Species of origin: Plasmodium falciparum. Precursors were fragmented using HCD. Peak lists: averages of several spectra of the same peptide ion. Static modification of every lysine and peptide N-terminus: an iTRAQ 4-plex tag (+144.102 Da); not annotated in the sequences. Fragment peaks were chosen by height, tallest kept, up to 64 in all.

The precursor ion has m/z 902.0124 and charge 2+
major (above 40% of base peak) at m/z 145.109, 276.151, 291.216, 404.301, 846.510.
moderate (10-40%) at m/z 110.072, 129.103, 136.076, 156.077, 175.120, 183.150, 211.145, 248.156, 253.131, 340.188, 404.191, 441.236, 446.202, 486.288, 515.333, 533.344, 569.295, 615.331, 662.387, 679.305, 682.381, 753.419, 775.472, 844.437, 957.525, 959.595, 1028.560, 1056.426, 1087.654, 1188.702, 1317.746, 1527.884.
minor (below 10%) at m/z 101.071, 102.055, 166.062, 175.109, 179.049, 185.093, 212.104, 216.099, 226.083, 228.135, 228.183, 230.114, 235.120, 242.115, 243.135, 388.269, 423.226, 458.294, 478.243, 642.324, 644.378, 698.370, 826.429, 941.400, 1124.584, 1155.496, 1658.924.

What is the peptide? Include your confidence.
MPLETQLAIEEIK
Reliability: 0.99

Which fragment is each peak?
  291.22 y1
  404.30 y2
  533.34 y3
  662.39 y4
  775.47 y5
  846.51 y6
  959.60 y7
  1087.65 y8
  1188.70 y9
  1317.75 y10
  1527.88 y12
  276.15 b1
  486.29 b3
  615.33 b4
  844.44 b6
  957.53 b7
  1028.56 b8
  515.33 y3-18
  644.38 y4-18
  698.37 b5-18
  826.43 b6-18
  248.16 a1
  458.29 a3
  183.15 internal PL-28
  211.15 internal PL
  212.10 internal TQ-18
  230.11 internal TQ
  243.14 internal LE
  340.19 internal PLE
  441.24 internal PLET
  569.30 internal PLETQ
  682.38 internal PLETQL
  101.07 imm Q
  102.06 imm E
  145.11 intact tag

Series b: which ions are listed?
b1, b3, b4, b6, b7 and b8.

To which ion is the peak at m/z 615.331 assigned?
Ion: b4. m/z: 615.331. Corresponds to the first 4 residues (MPLE), charge 1+.

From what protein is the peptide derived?
Parasitophorous vacuole membrane protein S16 (Pfs16, Q6ZMA7), residues 77 to 89.